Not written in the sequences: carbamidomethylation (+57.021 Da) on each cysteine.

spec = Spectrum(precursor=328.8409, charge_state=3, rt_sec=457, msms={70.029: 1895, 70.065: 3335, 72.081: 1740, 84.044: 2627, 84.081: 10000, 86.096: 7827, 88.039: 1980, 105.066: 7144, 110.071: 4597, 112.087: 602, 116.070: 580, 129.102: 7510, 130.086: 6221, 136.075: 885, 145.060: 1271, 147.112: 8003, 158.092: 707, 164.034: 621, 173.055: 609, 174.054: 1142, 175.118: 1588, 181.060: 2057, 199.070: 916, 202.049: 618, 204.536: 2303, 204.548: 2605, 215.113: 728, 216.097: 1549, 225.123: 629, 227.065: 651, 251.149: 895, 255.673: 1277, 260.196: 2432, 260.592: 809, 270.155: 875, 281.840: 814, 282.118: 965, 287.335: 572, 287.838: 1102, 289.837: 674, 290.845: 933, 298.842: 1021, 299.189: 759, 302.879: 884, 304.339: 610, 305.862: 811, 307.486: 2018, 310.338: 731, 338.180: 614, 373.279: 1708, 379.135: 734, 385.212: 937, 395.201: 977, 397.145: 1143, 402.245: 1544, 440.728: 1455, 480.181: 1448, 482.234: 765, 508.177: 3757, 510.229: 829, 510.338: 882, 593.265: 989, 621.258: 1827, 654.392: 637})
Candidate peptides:
#1 SQDGSHLLK | 0.99
Mods: none
Chemical formula: C41H69N13O15
Mass error: -2.8 ppm
Share of listed intensity explained: 54%
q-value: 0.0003
From protein: Branched-chain alpha-ketoacid dehydrogenase kinase (Bckdk, O55028)
Location: 81-89
Protein's organism: Mus musculus
Measured neutral mass: 983.501 Da
Residues whose order the peaks leave open: S1-Q2
What each peak is:
84.08  immonium K-NH3
147.11  y(1)
86.10  immonium L/I
129.10  y(1)-H2O
130.09  y(1)-NH3
110.07  immonium H
84.04  immonium Q-NH3
260.20  y(2)
88.04  immonium D
373.28  y(3)
216.10  b(2)
440.73  y(8)-NH3 2+
255.67  y(4) 2+
397.15  internal DGSH
395.20  internal GSHL
282.12  internal GSH
385.21  y(7) 2+
199.07  b(2)-NH3
510.34  y(4)
299.19  y(5) 2+
654.39  y(6)
338.18  internal SHL

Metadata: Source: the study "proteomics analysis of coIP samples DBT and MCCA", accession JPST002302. Sample origin: Mus musculus. Recorded for this sample: genotype: wild type; treatment: anti-DBT antibody pull-down. The digest was prepared with trypsin. Fragmentation: HCD; instrument: Q Exactive.